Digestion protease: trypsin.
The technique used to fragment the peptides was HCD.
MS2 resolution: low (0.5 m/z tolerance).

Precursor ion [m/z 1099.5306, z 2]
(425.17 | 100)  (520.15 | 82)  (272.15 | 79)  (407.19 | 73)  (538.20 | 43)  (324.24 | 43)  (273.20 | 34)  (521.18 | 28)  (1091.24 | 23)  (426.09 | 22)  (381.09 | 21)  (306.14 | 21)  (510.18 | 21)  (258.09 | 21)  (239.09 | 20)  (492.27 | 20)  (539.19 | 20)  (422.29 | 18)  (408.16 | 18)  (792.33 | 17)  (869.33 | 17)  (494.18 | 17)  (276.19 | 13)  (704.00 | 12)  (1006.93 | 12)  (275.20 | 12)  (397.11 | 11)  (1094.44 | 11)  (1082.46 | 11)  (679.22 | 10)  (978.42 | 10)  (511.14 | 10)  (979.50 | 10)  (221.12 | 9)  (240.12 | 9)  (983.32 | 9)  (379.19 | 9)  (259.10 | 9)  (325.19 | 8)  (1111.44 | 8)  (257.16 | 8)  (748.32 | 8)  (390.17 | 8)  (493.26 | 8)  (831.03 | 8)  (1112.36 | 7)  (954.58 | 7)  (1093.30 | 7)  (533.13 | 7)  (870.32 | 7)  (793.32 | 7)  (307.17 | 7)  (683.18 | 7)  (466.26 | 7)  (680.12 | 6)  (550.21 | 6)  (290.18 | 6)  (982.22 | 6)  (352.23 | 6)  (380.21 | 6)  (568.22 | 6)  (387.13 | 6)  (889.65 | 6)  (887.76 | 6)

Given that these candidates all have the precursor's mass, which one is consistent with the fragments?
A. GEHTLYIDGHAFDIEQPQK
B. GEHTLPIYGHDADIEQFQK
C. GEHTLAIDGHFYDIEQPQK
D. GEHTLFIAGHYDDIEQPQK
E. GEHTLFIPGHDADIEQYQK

Option B: GEHTLPIYGHDADIEQFQK.

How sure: 99%
Peak identities:
425.17,b4
520.15,b5-H2O
407.19,b4-H2O
538.20,b5
324.24,b3
521.18,b5-H2O M+1
426.09,b4 M+1
306.14,b3-H2O
510.18,a5
258.09,y2-NH3
539.19,b5 M+1
422.29,y3
408.16,b4-H2O M+1
792.33,y6
704.00,b13^2+
275.20,y2
397.11,a4
679.22,y5
978.42,y8
257.16,y2-H2O
748.32,b7
831.03,y14^2+
533.13,y4-NH3
793.32,y6 M+1
550.21,y4
887.76,y15^2+